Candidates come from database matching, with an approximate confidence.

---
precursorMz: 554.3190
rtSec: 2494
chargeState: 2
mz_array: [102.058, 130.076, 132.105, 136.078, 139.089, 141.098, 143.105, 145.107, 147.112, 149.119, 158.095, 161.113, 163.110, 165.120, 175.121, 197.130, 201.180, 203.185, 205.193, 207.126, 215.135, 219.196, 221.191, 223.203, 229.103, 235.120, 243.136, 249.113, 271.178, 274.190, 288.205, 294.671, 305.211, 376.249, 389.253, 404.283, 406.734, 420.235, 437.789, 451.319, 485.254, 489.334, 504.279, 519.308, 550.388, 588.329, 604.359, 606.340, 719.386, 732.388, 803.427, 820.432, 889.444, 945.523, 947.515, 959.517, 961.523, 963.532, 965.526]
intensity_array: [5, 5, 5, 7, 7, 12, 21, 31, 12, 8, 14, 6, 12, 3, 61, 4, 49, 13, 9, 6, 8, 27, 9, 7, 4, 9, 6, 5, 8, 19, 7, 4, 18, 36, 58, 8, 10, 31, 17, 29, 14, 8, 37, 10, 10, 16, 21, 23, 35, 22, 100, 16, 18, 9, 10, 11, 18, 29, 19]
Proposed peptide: (itraq8)-ALDDTLR
Certainty: near certain
Other candidates: -
Modified residues: an iTRAQ 8-plex tag on the N-terminus; Calculated mass: 1106.6238 Da; Mass error: -0.4 ppm; Intensity explained: 33%; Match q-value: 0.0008; From protein: 3-dehydroquinate synthase, chloroplastic (LLUT_LOCUS12513, A0AAV1WR64); Residues whose order the peaks leave open: none
Matched peaks: 175.12 (y1); 288.21 (y2); 389.25 (y3); 504.28 (y4); 732.39 (y6); 376.25 (b1); 489.33 (b2); 604.36 (b3); 719.39 (b4); 820.43 (b5); 158.10 (y1-NH3); 271.18 (y2-NH3); 305.21 (cleaved tag)

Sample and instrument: Species listed for the study: Lupinus albus and Lupinus mutabilis. The sample: material: embryonic axes; time: 96 h in vitro culture; medium: Heller medium. Enzymatic digestion was performed using trypsin. The peptides were measured on Q Exactive.